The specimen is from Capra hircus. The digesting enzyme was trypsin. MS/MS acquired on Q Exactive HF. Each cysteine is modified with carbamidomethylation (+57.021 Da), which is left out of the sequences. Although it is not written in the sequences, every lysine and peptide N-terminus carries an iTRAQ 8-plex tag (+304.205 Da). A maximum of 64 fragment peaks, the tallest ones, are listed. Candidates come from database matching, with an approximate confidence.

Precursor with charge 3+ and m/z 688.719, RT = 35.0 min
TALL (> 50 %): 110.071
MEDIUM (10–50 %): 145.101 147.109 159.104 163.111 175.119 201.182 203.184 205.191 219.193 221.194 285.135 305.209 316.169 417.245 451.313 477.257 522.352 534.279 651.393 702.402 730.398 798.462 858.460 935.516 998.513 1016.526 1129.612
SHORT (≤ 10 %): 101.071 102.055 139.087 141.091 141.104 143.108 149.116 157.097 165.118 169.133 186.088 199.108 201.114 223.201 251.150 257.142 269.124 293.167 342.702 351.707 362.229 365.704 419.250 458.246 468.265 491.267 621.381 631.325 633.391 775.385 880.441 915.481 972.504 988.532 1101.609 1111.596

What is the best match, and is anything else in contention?
1) GDGPVQGTIHFEAK, 90%

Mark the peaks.
101.071 Q immonium; 102.055 E immonium; 110.071 H immonium; 186.088 QG internal; 251.150 IH internal; 305.209 intact tag; 362.229 b1; 451.313 y1; 468.265 y5++; 477.257 b2; 522.352 y2; 534.279 b3; 631.325 b4; 633.391 y3-H2O; 651.393 y3; 702.402 a5; 730.398 b5; 798.462 y4; 858.460 b6; 915.481 b7; 935.516 y5; 988.532 a8; 998.513 b8-H2O; 1016.526 b8; 1101.609 a9; 1111.596 b9-H2O; 1129.612 b9

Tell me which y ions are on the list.
y1, y2, y3, y4 and y5.